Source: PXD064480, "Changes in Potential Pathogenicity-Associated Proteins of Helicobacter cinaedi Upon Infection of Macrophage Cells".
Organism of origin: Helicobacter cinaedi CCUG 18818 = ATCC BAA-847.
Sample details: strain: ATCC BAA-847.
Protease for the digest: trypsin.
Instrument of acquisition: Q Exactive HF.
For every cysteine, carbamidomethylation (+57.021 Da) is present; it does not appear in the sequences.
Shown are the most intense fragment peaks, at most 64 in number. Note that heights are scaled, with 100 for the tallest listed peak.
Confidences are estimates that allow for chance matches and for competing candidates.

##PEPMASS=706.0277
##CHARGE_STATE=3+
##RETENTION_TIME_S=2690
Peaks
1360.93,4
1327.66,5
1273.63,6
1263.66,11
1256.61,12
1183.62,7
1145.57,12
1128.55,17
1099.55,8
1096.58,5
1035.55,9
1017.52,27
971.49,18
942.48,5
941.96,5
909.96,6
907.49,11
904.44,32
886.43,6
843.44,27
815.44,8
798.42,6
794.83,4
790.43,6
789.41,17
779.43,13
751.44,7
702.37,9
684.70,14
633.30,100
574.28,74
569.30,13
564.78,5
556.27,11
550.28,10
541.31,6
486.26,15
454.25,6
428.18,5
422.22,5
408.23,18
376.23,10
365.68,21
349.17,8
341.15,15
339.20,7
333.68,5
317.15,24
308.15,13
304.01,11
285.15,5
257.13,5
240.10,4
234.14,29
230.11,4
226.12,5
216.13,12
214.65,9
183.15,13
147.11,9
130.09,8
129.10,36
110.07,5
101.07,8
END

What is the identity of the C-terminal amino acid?
K = lysine.

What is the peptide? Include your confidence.
IRESM[Oxidation]PLQQLDSKPQDSK
How sure: 99%
Alternatives: none

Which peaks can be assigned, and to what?
y1+ = 147.11; y2+ = 234.14; y3+ = 349.17; y5+ = 574.28; y6+ = 702.37; y7+ = 789.41; y8+ = 904.44; y9+ = 1017.52; y10+ = 1145.57; y11+ = 1273.63; b4+ = 486.26; b5+ = 633.30; b5++ = 317.15; b6++ = 365.68; b7+ = 843.44; b7++ = 422.22; b8+ = 971.49; b9+ = 1099.55; b9++ = 550.28; b11+ = 1327.66; b16++ = 941.96; y1-H2O+ = 129.10; y1-NH3+ = 130.09; y2-H2O+ = 216.13; y4-H2O++ = 230.11; y5-H2O+ = 556.27; y8-H2O+ = 886.43; y10-NH3+ = 1128.55; y10-NH3++ = 564.78; y11-NH3+ = 1256.61; b5-CH4SO+ = 569.30; b5-H2O++ = 308.15; b7-CH4SO+ = 779.43; b8-CH4SO+ = 907.49; b9-CH4SO+ = 1035.55; b11-CH4SO+ = 1263.66; a7+ = 815.44; internal-PQ = 226.12; internal-QQ = 257.13; internal-PLQ = 339.20; internal-PQD = 341.15; internal-PQDS = 428.18; immonium Q = 101.07

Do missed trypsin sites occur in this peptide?
1, namely after R2.

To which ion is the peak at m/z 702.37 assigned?
The peak at m/z 702.37 is assigned to y6+, which represents the last 6 residues (KPQDSK), charge 1+.

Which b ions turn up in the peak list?
b4, b5, b6, b7, b8, b9, b11 and b16.

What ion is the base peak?
m/z 633.30 is labelled b5+, which refers to the first 5 residues (IRESM), charge 1+.